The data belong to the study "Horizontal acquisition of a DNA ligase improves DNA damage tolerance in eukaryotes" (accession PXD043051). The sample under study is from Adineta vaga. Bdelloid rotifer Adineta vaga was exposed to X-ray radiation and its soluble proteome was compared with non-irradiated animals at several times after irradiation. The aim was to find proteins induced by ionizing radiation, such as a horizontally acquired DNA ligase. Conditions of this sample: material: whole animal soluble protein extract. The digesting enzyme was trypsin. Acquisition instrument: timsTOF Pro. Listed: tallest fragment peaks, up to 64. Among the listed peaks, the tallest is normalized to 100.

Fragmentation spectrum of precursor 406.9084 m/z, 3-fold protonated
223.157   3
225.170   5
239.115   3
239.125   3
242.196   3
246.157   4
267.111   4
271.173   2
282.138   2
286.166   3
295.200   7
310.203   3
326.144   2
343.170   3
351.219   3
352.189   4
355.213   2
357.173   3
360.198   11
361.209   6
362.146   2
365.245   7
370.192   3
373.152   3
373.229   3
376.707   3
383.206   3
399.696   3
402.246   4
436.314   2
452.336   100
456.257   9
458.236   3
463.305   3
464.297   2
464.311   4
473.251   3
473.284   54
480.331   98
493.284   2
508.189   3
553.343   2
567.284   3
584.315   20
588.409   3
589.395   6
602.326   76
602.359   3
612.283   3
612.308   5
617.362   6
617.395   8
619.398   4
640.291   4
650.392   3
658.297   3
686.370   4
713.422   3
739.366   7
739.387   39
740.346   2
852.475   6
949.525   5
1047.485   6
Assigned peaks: a4+ = 452.336; b4+ = 480.331; y5+ = 602.326; y4+ = 473.284; y6+ = 739.387; y5-H2O+ = 584.315; y3+ = 360.198; y4-NH3+ = 456.257; b5+ = 617.395; a5+ = 589.395; y7+ = 852.475; y8+ = 949.525; y2+ = 246.157; int. HE = 267.111; a2+ = 242.196; y3-NH3+ = 343.170; b4-NH3+ = 463.305; int. HE-CO = 239.115
Assignment: RIPLHELNAR
Confidence: tentative, 50%
Runners-up: RLPLHELNAR [tentative, 50%]
The I/L forms fit the peaks equally well.